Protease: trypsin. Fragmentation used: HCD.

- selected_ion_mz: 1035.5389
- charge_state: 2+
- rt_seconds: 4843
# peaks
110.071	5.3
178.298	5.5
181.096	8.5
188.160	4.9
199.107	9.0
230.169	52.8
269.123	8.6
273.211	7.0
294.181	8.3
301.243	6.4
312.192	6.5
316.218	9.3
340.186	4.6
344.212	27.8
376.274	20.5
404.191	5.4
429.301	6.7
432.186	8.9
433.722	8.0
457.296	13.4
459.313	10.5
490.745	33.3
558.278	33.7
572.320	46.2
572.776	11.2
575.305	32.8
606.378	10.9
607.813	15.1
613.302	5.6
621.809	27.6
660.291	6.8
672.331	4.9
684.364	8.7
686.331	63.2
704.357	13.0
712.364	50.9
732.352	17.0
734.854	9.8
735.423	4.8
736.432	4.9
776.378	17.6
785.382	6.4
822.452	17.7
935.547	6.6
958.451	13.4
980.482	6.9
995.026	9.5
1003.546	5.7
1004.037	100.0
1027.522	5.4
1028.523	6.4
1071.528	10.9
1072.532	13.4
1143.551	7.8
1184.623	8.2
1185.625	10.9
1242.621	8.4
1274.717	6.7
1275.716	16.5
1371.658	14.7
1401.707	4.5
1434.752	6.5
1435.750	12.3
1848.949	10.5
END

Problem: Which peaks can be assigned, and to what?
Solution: 376.274 [y1 +K(+229.16)]; 344.212 [b1 +(+229.16)-N]; 457.296 [b2 +L]; 572.320 [b3 +D]; 732.352 [b4 +C(+57.02)]; 958.451 [b6 +PE]; 1071.528 [b7 +L]; 1184.623 [b8 +I]; 459.313 [y2-CH4SO]; 606.378 [y3-CH4SO]; 735.423 [y4-CH4SO]; 822.452 [y5-CH4SO]; 1274.717 [y9-CH4SO]; 1434.752 [y10-CH4SO]; 316.218 [a1]; 429.301 [a2]; 704.357 [a4]; 230.169 [intact tag]; 1072.532 [b7 isotope]; 1185.625 [b8 isotope]

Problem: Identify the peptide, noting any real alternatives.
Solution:
* (+229.16)-NLDC(+57.02)PELISEFM(+15.99)K(+229.16), probability 0.99